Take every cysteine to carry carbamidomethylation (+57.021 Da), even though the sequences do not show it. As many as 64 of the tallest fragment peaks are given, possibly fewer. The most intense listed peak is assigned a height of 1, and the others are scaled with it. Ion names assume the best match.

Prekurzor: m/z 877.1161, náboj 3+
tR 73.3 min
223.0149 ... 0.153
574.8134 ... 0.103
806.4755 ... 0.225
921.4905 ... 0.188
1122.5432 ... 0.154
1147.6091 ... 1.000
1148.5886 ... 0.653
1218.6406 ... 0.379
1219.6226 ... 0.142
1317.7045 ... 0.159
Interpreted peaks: y6 at 806.4755, y7 +D at 921.4905, y9 +PE at 1147.6091, y10 +A at 1218.6406, y11 +V at 1317.7045, b11-H2O at 1122.5432, b23-NH3^2 at 1219.6226
Candidate peptides:
1) APVQDGKEDTVTAVAPEDIYLIER (confidence 0.60)
Neutral mass: 2628.326 Da

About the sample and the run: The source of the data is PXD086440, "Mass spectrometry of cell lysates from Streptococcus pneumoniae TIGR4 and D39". Organisms in this study: Streptococcus pneumoniae TIGR4 and Streptococcus pneumoniae D39. The proteins underwent trypsin digestion. Tandem mass spectra were obtained on Q Exactive HF.